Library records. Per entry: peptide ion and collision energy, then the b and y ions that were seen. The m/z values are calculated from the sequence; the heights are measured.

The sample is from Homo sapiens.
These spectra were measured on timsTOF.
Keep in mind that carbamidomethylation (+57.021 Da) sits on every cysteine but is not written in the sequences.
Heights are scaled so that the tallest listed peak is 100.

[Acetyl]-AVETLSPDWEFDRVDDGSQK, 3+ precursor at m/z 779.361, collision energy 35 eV
213.1234|82.1 (b2)
342.1660|72.7 (b3)
419.2249|28.9 (y4)
443.2137|54.2 (b4)
510.2412|32.3 (y9++)
534.2518|33.3 (y5)
556.2977|26.9 (b5)
643.3297|29.3 (b6)
741.3364|60.2 (y12++)
847.3763|48.3 (y14++)
890.8923|100.0 (y15++)
904.4483|13.9 (y8)
947.4343|38.3 (y16++)
997.9581|87.1 (y17++)
1041.4888|29.9 (b9)
1062.4795|43.3 (y18++)

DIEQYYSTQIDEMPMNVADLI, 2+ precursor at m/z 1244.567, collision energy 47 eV
360.2129|18.7 (y3)
431.2500|83.3 (y4)
486.2195|23.3 (b4)
530.3184|77.3 (y5)
644.3614|100.0 (y6)
649.2828|88.0 (b5)
812.3461|60.0 (b6)
872.4546|88.7 (y8)
899.3781|38.7 (b7)
1000.4258|15.3 (b8)
1003.4951|32.7 (y9)
1128.4844|30.7 (b9)
1241.5685|76.0 (b10)
1247.5647|40.0 (y11)
1360.6487|54.0 (y12)
1485.6379|28.0 (b12)
1488.7073|23.3 (y13)
1616.6785|15.3 (b13)
1676.7870|22.0 (y15)

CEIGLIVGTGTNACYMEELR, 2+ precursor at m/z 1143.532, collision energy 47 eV
403.1646|57.5 (b3)
460.1860|40.0 (b4)
546.2882|21.3 (y4)
573.2701|22.5 (b5)
677.3287|31.9 (y5)
686.3542|100.0 (b6)
785.4226|31.2 (b7)
840.3920|22.5 (y6)
842.4440|44.4 (b8)
943.4918|51.3 (b9)
1000.4227|48.8 (y7)
1000.5132|28.8 (b10)
1185.5027|40.0 (y9)
1215.6038|23.1 (b12)
1286.5504|30.6 (y10)
1343.5719|46.9 (y11)
1501.6410|51.9 (y13)
1600.7094|17.5 (y14)

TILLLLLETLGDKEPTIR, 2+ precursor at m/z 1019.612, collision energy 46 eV
328.2231|87.6 (b3)
486.3035|100.0 (y4)
554.3912|92.9 (b5)
615.3461|72.6 (y5)
667.4753|75.2 (b6)
743.4410|64.6 (y6)
780.5593|52.2 (b7)
858.4680|44.2 (y7)
915.4894|38.9 (y8)
1129.6212|46.9 (y10)
1258.6638|46.0 (y11)
1371.7478|27.4 (y12)

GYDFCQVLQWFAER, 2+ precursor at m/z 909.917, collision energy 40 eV
221.0921|71.2 (b2)
336.1190|35.6 (b3)
375.1987|55.2 (y3)
483.1874|23.6 (b4)
522.2671|100.0 (y4)
643.2181|81.6 (b5)
708.3464|79.9 (y5)
771.2767|32.8 (b6)
836.4050|37.4 (y6)
870.3451|49.4 (b7)
949.4890|66.1 (y7)
983.4291|32.8 (b8)
1048.5575|16.7 (y8)
1111.4877|80.5 (b9)
1176.6160|52.3 (y9)
1297.5670|24.1 (b10)
1336.6467|30.5 (y10)
1515.6726|27.0 (b12)
1598.7421|21.8 (y12)

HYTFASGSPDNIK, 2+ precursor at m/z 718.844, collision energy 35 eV
260.1969|15.7 (y2)
301.1295|100.0 (b2)
374.2398|19.0 (y3)
402.1772|58.3 (b3)
489.2667|23.1 (y4)
549.2456|17.3 (b4)
586.3195|25.8 (y5)
620.2827|17.8 (b5)
673.3515|16.1 (y6)
707.3148|6.7 (b6)
730.3730|13.3 (y7)
764.3362|26.0 (b7)
817.4050|44.3 (y8)
851.3682|14.2 (b8)
888.4421|28.7 (y9)
1035.5105|30.6 (y10)
1063.4480|25.8 (b10)
1136.5582|47.7 (y11)
1177.4908|14.2 (b11)
1290.5750|12.3 (b12)
1299.6216|21.7 (y12)

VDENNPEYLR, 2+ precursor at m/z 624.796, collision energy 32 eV
215.1026|10.1 (b2)
288.2030|6.3 (y2)
344.1452|9.8 (b3)
451.2664|25.5 (y3)
458.1881|9.0 (b4)
572.2311|13.6 (b5)
580.3090|4.7 (y4)
669.2839|5.7 (b6)
677.3617|100.0 (y5)
791.4046|30.6 (y6)
798.3264|6.2 (b7)
905.4476|29.3 (y7)
961.3898|7.6 (b8)
1034.4901|4.5 (y8)
1074.4739|9.4 (b9)
1149.5171|7.1 (y9)